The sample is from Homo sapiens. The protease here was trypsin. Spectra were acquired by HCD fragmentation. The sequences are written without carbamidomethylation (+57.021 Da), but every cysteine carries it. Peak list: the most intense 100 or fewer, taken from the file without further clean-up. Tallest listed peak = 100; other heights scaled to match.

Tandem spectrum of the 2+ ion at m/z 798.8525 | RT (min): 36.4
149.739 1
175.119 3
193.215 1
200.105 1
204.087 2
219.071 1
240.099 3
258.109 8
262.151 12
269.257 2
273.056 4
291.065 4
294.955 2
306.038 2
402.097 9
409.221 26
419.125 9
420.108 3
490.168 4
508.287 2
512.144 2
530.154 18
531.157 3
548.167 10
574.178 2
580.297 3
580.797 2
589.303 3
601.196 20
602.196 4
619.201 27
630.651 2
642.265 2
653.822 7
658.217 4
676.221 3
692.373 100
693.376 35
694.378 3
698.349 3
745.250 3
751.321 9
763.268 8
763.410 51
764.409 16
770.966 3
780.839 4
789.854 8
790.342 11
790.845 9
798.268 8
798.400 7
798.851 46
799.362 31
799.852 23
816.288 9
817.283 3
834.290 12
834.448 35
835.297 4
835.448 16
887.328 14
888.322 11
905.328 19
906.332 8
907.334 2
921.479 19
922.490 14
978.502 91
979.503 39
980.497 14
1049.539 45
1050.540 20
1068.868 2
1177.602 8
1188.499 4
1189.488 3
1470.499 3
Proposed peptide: ECEQ(deam)AGSAAPSVFSR (secure, 99%)
Modified residues: deamidation on Q4
Chemical formula: C65H101N19O26S
Mass error: +1.2 ppm
Share of listed intensity explained: 79%
From protein: Musculoskeletal embryonic nuclear protein 1 (MUSTN1, Q8IVN3)
Organism: Homo sapiens
Measured neutral mass: 1595.690 Da
Residues the ladder does not order: E1-E3, P10-S11
Marked peaks: 175.12: y1, 258.11: internal Q(deam)AG, 262.15: y2, 409.22: y3, 419.13: b3, 508.29: y4, 530.15: b4-H2O, 531.16: b4-H2O 13C, 548.17: b4, 601.20: b5-H2O, 602.20: b5-H2O 13C, 619.20: b5, 658.22: b6-H2O, 676.22: b6, 692.37: y6, 693.38: y6 13C, 694.38: y6 13C2, 745.25: b7-H2O, 763.41: y7, 764.41: y7 13C, 789.85: precursor-H2O++, 790.34: precursor-NH3++, 790.85: precursor-NH3++ 13C, 798.85: precursor++, 816.29: b8-H2O, 834.29: b8, 834.45: y8, 835.30: b8 13C, 835.45: y8 13C, 887.33: b9-H2O, 905.33: b9, 906.33: b9 13C, 907.33: b9 13C2, 921.48: y9, 922.49: y9 13C, 978.50: y10, 979.50: y10 13C, 1049.54: y11, 1050.54: y11 13C